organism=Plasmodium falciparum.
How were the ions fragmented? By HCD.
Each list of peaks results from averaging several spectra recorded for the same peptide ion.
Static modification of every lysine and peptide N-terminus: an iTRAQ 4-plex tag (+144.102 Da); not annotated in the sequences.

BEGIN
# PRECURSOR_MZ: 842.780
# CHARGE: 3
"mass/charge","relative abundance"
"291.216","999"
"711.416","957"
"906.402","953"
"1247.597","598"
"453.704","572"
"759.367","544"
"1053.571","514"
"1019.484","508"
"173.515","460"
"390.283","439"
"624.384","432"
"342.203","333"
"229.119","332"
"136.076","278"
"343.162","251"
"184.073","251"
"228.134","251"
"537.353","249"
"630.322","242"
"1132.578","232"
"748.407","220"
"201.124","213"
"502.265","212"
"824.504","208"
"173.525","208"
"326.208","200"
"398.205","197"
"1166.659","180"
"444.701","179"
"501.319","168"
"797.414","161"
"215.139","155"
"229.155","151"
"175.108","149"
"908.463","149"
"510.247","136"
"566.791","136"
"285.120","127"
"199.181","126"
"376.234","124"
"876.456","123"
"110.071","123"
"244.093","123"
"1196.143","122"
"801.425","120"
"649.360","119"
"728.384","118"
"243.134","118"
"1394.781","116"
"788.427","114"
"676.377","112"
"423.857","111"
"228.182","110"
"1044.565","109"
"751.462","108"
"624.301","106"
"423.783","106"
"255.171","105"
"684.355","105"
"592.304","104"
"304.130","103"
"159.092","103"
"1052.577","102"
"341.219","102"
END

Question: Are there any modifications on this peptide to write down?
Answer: Yes: oxidation on M6.

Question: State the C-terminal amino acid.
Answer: K = lysine.

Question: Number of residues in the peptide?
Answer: It has 19 residues.

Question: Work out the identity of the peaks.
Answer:
y1 +K 291.216
y2 +V 390.283
y3 +F 537.353
y4 +S 624.384
y5 +S 711.416
y6 +L 824.504
y8 +DN 1053.571
y9 +I 1166.659
y11 +DI 1394.781
b3 +ELD 502.265
b4 +Q 630.322
b5 +E 759.367
b6 +M(ox) 906.402
b7 +I 1019.484
b8 +L 1132.578
b9 +D 1247.597
internal-LS 201.124
internal-NL 228.134
internal-LD 229.119
internal-DQ 244.093
internal-ILD 342.203
internal-IDN 343.162

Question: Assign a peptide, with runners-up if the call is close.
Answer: {"ELDQEM(ox)ILDIIDNLSSFVK": "99%"}

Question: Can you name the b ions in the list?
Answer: b3, b4, b5, b6, b7, b8 and b9.

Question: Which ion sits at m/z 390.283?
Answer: The peak at m/z 390.283 is y2: the last 2 residues (VK), charge 1+.